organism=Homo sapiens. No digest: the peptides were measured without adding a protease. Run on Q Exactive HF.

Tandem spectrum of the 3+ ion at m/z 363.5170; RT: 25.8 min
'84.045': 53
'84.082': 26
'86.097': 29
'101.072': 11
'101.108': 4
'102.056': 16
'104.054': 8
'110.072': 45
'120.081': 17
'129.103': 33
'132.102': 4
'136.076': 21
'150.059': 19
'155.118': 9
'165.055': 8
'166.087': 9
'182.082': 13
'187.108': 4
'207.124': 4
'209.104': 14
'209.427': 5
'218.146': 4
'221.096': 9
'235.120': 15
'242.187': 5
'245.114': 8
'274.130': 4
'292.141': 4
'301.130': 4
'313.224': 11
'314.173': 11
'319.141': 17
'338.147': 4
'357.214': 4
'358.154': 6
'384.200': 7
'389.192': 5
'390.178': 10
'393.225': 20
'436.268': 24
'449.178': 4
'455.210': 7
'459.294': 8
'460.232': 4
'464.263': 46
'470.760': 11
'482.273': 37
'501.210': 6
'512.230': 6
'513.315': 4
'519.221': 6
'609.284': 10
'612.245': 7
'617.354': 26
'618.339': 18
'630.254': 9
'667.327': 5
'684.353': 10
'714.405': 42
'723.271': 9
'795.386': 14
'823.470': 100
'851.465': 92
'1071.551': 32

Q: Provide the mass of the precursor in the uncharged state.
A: 1087.529 Da [(m/z − 1.00728) × 3].

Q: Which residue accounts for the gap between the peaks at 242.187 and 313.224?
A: The difference is 71.037, which corresponds to alanine (A), residue mass 71.037.

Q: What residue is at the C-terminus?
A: Tyrosine, written Y.

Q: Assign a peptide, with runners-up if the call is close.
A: KLAEQEAHY (99%)

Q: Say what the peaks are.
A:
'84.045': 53 [immonium E-H2O]
'84.082': 26 [immonium K-NH3]
'86.097': 29 [immonium L/I]
'101.072': 11 [immonium Q]
'101.108': 4 [a1]
'102.056': 16 [immonium E]
'104.054': 8 [unassigned]
'110.072': 45 [immonium H]
'120.081': 17 [unassigned]
'129.103': 33 [unassigned]
'132.102': 4 [unassigned]
'136.076': 21 [immonium Y]
'150.059': 19 [unassigned]
'155.118': 9 [unassigned]
'165.055': 8 [unassigned]
'166.087': 9 [unassigned]
'182.082': 13 [y1]
'187.108': 4 [unassigned]
'207.124': 4 [unassigned]
'209.104': 14 [unassigned]
'209.427': 5 [unassigned]
'218.146': 4 [unassigned]
'221.096': 9 [unassigned]
'235.120': 15 [unassigned]
'242.187': 5 [b2]
'245.114': 8 [unassigned]
'274.130': 4 [unassigned]
'292.141': 4 [unassigned]
'301.130': 4 [y2-H2O]
'313.224': 11 [b3]
'314.173': 11 [unassigned]
'319.141': 17 [y2]
'338.147': 4 [unassigned]
'357.214': 4 [unassigned]
'358.154': 6 [unassigned]
'384.200': 7 [unassigned]
'389.192': 5 [unassigned]
'390.178': 10 [y3]
'393.225': 20 [unassigned]
'436.268': 24 [unassigned]
'449.178': 4 [unassigned]
'455.210': 7 [unassigned]
'459.294': 8 [unassigned]
'460.232': 4 [unassigned]
'464.263': 46 [unassigned]
'470.760': 11 [unassigned]
'482.273': 37 [unassigned]
'501.210': 6 [y4-H2O]
'512.230': 6 [unassigned]
'513.315': 4 [unassigned]
'519.221': 6 [y4]
'609.284': 10 [unassigned]
'612.245': 7 [unassigned]
'617.354': 26 [unassigned]
'618.339': 18 [unassigned]
'630.254': 9 [y5-NH3]
'667.327': 5 [unassigned]
'684.353': 10 [unassigned]
'714.405': 42 [unassigned]
'723.271': 9 [unassigned]
'795.386': 14 [unassigned]
'823.470': 100 [unassigned]
'851.465': 92 [unassigned]
'1071.551': 32 [unassigned]